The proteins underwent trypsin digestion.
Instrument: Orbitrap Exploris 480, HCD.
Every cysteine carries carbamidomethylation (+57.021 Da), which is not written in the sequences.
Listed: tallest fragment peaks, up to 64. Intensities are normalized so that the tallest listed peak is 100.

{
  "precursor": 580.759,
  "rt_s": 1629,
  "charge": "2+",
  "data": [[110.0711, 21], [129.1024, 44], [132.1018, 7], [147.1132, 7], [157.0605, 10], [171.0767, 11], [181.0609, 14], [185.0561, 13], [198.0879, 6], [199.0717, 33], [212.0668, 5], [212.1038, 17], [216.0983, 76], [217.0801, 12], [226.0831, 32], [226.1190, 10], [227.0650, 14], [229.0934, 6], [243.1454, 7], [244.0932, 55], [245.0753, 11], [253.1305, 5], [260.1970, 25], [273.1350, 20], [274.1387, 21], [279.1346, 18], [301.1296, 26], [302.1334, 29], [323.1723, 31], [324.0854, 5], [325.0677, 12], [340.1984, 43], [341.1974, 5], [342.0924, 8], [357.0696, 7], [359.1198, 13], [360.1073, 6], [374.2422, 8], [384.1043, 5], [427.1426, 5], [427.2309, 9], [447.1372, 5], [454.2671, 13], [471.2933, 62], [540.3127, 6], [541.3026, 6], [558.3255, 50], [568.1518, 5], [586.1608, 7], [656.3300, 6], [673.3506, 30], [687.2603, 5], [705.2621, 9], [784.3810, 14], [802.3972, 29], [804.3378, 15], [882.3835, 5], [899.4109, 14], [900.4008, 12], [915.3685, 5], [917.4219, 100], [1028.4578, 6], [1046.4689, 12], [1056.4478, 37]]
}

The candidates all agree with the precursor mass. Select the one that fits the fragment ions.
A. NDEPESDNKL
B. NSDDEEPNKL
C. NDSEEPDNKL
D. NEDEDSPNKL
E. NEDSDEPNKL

The answer is NEDEDSPNKL, option D. Matching the b and y ions to the spectrum gives 6 for A, 5 for B, 4 for C, 11 for D and 9 for E.

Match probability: 0.99
Matched peaks: 917.4219 (y8), 216.0983 (a2), 471.2933 (y4), 244.0932 (b2), 558.3255 (y5), 340.1984 (int. PNK), 226.0831 (b2-H2O), 673.3506 (y6), 802.3972 (y7), 260.1970 (y2), 212.1038 (int. PN), 227.0650 (b2-NH3), 784.3810 (y7-H2O), 899.4109 (y8-H2O), 359.1198 (b3), 454.2671 (y4-NH3), 1046.4689 (y9), 217.0801 (int. ED-CO), 900.4008 (y8-NH3), 245.0753 (int. ED), 427.2309 (int. SPNK), 374.2422 (y3), 342.0924 (b3-NH3), 132.1018 (y1), 586.1608 (b5-NH3), 243.1454 (int. NK), 656.3300 (y6-NH3), 1028.4578 (y9-H2O), 541.3026 (y5-NH3), 360.1073 (int. DED), 540.3127 (y5-H2O), 447.1372 (int. DEDS)